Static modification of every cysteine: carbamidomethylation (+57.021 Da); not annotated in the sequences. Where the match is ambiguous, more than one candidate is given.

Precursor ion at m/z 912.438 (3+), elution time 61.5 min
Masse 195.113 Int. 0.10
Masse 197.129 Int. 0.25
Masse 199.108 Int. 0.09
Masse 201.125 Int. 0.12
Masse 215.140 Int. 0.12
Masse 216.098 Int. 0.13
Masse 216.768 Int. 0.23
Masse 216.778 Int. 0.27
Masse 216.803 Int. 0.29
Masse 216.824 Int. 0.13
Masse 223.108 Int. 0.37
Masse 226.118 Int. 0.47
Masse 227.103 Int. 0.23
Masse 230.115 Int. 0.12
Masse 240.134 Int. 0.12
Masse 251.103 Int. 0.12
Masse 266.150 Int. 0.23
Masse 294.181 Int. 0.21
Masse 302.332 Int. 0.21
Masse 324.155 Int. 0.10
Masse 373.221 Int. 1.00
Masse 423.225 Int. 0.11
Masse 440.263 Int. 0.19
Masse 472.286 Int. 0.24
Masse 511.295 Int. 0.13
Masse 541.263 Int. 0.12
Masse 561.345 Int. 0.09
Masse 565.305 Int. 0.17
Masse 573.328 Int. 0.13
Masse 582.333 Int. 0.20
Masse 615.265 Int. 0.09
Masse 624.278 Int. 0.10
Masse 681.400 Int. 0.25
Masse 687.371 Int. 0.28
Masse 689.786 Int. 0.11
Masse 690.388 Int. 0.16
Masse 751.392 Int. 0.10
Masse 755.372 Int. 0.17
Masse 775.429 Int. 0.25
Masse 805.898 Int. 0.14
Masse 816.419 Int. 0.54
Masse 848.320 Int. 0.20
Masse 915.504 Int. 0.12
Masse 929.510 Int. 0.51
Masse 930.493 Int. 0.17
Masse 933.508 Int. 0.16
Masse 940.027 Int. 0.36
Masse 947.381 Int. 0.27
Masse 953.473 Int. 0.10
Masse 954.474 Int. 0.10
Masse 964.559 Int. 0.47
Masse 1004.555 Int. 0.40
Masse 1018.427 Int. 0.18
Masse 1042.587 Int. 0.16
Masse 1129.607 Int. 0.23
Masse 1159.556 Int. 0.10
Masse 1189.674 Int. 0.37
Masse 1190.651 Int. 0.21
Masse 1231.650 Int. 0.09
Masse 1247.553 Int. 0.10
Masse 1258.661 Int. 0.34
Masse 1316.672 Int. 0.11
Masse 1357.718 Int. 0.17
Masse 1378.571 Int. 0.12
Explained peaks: y3 373.221, y4 472.286, y5 573.328, y6 687.371, y7 816.419, y8 929.510, y9 1042.587, y10 1129.607, y10++ 565.305, y11 1258.661, y12 1357.718, b7 848.320, b8 947.381, b9 1018.427, b11 1247.553, b11++ 624.278, b12 1378.571, b12++ 689.786, b11-H2O++ 615.265
Candidate: YHGCQAMVATQMVESLIENTVPTR
P(correct): 99%
Modified residues: only the fixed ones | Theoretical neutral mass: 2734.2877 Da | Matched intensity: 37% | Bond coverage: 14 of 23 | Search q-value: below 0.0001 | Neutral mass: 2734.292 Da | Order taken from the database: Y1-M7, T10-Q11, P22-R24

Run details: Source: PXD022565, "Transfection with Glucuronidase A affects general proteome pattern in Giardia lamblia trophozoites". The sample was taken from Giardia duodenalis assemblage B. Protease: trypsin. Run on Q Exactive HF, fragmented with HCD.